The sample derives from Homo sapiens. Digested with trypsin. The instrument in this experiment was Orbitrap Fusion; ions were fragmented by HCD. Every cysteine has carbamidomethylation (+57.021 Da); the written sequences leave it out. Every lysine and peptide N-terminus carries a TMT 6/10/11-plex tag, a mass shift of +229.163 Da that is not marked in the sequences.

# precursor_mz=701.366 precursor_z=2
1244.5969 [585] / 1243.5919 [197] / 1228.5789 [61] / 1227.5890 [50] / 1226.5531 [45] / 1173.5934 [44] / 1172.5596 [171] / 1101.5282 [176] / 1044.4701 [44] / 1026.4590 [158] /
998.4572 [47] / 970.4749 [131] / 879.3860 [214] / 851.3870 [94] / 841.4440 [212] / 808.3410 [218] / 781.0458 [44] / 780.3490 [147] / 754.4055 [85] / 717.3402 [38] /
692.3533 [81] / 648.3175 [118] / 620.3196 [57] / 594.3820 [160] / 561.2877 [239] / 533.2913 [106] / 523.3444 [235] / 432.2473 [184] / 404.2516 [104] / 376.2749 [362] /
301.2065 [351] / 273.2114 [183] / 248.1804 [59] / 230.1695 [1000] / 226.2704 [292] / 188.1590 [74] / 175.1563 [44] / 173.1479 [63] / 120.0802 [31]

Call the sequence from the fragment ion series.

Since the precursor at m/z 701.366 has charge 2+, its neutral mass is 1400.717 Da.

Here is the y series, read from the C-terminus and starting from water plus a proton (19.018):
y1 376.2749: +357.2571 = K(+229.16)
y2 523.3444: +147.0695 = F
y3 594.3820: +71.0376 = A
y4 754.4055: +160.0235 = C(+57.02)
y5 841.4440: +87.0385 = S
y6 970.4749: +129.0309 = E
y7 1101.5282: +131.0533 = M
From the last y ion to the intact peptide (MH+): 300.20 = A with the terminal +229.16

b ladder as read from the N-terminus, with a proton (1.007) as the base:
b1 301.2065: +300.1992 = A with the terminal +229.16
b2 432.2473: +131.0408 = M
b3 561.2877: +129.0404 = E
b4 648.3175: +87.0298 = S
b5 808.3410: +160.0235 = C(+57.02)
b6 879.3860: +71.0450 = A
b7 1026.4590: +147.0730 = F
Subtract the last b ion from the whole peptide (MH+, less water): 357.26 = K(+229.16)

Answer: the peptide is AMESCAFK, with calculated mass 1400.720 Da.

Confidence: 99%
Interpreted peaks: 376.2749 -> y1 +K, 523.3444 -> y2 +F, 594.3820 -> y3 +A, 754.4055 -> y4 +C, 841.4440 -> y5 +S, 970.4749 -> y6 +E, 1101.5282 -> y7 +M, 301.2065 -> b1 +A, 432.2473 -> b2 +M, 561.2877 -> b3 +E, 648.3175 -> b4 +S, 808.3410 -> b5 +C, 879.3860 -> b6 +A, 1026.4590 -> b7 +F, 273.2114 -> a1, 404.2516 -> a2, 533.2913 -> a3, 998.4572 -> a7, 692.3533 -> p-H2O²⁺, 120.0802 -> Imm-F, 230.1695 -> intact tag